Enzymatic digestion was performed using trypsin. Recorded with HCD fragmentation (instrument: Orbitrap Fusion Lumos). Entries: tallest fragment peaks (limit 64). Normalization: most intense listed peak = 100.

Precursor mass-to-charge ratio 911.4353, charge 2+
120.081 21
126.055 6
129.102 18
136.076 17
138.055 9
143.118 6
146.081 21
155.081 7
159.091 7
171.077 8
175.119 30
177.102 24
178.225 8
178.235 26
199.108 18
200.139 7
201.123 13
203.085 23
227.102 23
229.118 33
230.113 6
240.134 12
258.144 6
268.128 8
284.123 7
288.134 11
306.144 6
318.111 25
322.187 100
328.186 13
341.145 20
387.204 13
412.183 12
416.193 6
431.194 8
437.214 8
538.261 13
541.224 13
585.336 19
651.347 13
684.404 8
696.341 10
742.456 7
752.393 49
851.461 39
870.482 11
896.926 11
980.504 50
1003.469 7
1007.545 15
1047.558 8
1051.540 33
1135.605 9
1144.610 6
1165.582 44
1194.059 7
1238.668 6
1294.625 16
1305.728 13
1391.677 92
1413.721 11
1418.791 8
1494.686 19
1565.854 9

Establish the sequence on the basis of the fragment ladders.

Precursor: m/z 911.4353; charge: 2+; neutral mass: 1820.856 Da.

y ions in order from the C-terminus, measured from water plus a proton (19.018):
y1 175.119: +156.101 = R
y2 322.187: +147.068 = F
y3 437.214: +115.027 = D
y4 538.261: +101.047 = T
y5 651.347: +113.086 = L/I
y6 752.393: +101.046 = T
y7 851.461: +99.068 = V
y8 980.504: +129.043 = E
y9 1051.540: +71.036 = A
y10 1165.582: +114.042 = N
y11 1294.625: +129.043 = E
y12 1391.677: +97.052 = P
y13 1494.686: +103.009 = C
Mass difference, last y ion to MH+: 327.18 = residues left unassigned

Take a proton (1.007) as the start and read the b series from the N-terminus:
b2 229.118: +228.111 = a gap, perhaps D + L/I, or E + V, or M + P
b3 328.186: +99.068 = V
b4 431.194: +103.008 = C

So far the sequence reads {228.111}VCPENAEVTLTDFR, with masses in place of the unread parts. Each L may be isoleucine.

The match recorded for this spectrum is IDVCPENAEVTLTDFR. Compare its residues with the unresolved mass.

ID accounts for the 228.111 gap (calc. 228.111).
The whole peptide comes to 1820.861 Da, against 1820.856 measured.

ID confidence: 99%
Ion assignments:
* 175.119 = y1
* 322.187 = y2
* 437.214 = y3
* 538.261 = y4
* 651.347 = y5
* 752.393 = y6
* 851.461 = y7
* 980.504 = y8
* 1051.540 = y9
* 1165.582 = y10
* 1294.625 = y11
* 1391.677 = y12
* 696.341 = y12 2+
* 1494.686 = y13
* 229.118 = b2
* 328.186 = b3
* 431.194 = b4
* 201.123 = a2
* 199.108 = PE-CO internal
* 203.085 = VC internal
* 227.102 = PE internal
* 318.111 = DVC internal
* 341.145 = PEN internal
* 412.183 = PENA internal
* 541.224 = PENAE internal
* 120.081 = imm. F